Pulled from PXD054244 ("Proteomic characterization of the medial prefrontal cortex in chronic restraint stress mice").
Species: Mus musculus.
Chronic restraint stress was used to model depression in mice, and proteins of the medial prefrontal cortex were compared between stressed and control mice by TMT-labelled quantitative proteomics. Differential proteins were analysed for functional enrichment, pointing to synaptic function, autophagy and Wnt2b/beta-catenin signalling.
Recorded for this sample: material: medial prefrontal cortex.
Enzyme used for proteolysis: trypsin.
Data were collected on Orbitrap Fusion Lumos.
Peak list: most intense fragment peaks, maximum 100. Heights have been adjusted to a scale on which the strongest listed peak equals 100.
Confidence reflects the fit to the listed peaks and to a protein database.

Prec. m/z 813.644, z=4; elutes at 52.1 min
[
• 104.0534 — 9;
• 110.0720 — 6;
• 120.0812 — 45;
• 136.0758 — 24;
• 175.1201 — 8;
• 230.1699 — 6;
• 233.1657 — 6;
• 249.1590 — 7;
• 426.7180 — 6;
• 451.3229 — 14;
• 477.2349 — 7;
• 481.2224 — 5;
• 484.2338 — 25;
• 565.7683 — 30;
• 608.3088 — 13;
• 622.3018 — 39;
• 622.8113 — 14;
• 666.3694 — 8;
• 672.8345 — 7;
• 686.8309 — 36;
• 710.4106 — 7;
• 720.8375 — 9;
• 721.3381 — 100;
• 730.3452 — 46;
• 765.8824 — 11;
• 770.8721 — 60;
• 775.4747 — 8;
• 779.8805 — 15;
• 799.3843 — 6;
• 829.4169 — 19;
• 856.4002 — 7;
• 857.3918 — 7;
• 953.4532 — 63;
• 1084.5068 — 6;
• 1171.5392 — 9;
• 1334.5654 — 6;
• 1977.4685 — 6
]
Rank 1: [TMTpro]-HSHEGDYLESVVFIYSMPGYTC[Carbamidomethyl]SIR
ID confidence: 99%
Backbone bonds with an ion: 15 of 24
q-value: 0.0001
Protein: Twinfilin-1 (Twf1, Q91YR1)
Location: 243-267
Peak labels:
ion	m/z
Imm-M	104.0534
Imm-H	110.0720
Imm-F	120.0812
Imm-Y	136.0758
y1	175.1201
b5++	426.7180
y8++	477.2349
b6++	484.2338
b7++	565.7683
b8++	622.3018
b3	666.3694
b9++	686.8309
b10-H2O++	721.3381
b10++	730.3452
b11-H2O++	770.8721
b11++	779.8805
y6	799.3843
b12++	829.4169
y7	856.4002
y8	953.4532
y9	1084.5068
y10	1171.5392